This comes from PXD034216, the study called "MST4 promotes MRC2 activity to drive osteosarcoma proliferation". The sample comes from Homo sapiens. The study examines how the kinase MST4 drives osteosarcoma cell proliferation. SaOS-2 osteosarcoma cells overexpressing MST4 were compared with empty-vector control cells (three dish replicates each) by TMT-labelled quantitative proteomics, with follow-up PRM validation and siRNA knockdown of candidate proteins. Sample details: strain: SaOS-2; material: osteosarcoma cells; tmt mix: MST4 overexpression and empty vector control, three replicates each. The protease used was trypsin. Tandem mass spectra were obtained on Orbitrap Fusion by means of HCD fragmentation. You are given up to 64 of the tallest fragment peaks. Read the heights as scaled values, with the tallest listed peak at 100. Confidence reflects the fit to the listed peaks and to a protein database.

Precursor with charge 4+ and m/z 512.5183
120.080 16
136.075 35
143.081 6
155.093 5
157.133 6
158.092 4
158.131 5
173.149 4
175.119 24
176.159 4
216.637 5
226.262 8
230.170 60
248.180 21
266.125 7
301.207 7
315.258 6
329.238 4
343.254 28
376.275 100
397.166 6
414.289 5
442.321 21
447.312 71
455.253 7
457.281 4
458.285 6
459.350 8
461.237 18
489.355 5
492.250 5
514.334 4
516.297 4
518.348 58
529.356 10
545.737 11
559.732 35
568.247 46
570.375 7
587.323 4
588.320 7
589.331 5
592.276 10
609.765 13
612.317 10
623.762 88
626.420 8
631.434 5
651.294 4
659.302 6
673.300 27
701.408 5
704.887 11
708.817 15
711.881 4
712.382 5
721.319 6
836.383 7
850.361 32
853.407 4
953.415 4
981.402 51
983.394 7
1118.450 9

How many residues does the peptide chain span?
Length: 14 residues.

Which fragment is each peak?
int(AA) (143.081), tag ion (230.170), int(HQ) (266.125), b1 (301.207), y1 (376.275), int(MHQ) (397.166), y2 (447.312), b2 (461.237), y3 (518.348), b7^2 (559.732), b3 (592.276), b8^2 (623.762), y4 (631.434), b9^2 (673.300), b10^2 (708.817), b4 (721.319), b5 (850.361), b6 (981.402), b7 (1118.450)

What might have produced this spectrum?
  [TMT6plex]-AC[Carbamidomethyl]MEEMHQVAIAAK[TMT6plex] (99%)

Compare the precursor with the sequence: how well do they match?
The calculated value is m/z 512.5189, and the resulting error is -1.2 ppm.

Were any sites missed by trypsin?
None present.

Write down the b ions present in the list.
b1, b2, b3, b4, b5, b6, b7, b8, b9 and b10.